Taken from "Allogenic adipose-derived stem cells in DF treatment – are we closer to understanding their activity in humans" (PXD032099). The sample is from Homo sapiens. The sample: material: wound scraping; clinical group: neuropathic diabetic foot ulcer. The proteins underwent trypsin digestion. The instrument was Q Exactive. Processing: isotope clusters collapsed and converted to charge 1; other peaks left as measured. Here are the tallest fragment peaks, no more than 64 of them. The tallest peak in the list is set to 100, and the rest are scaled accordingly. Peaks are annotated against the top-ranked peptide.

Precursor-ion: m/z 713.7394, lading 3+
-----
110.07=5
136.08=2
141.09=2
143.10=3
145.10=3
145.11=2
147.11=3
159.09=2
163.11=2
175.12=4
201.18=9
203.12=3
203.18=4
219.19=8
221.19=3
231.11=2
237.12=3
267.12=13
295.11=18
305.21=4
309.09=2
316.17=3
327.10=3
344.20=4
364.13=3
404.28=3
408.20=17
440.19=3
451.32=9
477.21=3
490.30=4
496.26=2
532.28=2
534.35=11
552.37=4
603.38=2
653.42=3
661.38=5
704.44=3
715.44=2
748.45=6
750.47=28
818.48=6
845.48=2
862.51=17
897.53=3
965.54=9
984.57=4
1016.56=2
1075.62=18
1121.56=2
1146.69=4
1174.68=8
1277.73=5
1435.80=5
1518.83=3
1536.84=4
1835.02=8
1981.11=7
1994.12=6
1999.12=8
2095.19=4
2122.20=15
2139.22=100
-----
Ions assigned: 175.12 -> y1 | 490.30 -> y4 | 603.38 -> y5 | 704.44 -> y6 | 818.48 -> y7 | 965.54 -> y8 | 1277.73 -> y11 | 862.51 -> b5 | 1075.62 -> b7 | 1174.68 -> b8 | 661.38 -> b9++ | 1435.80 -> b10 | 1536.84 -> b11 | 845.48 -> b5-NH3 | 1518.83 -> b11-H2O | 1146.69 -> a8 | 2139.22 -> precursor
Suggested sequence: RK(itraq8)GTDVNVFNTILTTR - 99%
Modified residues: an iTRAQ 8-plex tag on K2; Elemental formula: C86[13C]7H159N28[15N]O28; Precursor mass error: -7.0 ppm; Share of listed intensity explained: 43%; Backbone bonds with an ion: 8 of 15; Protein: Annexin A1 (ANXA1, P04083); Position in protein: 213-228; Order not fixed by the main ion series: R1-D5, V6-N7, L13-T15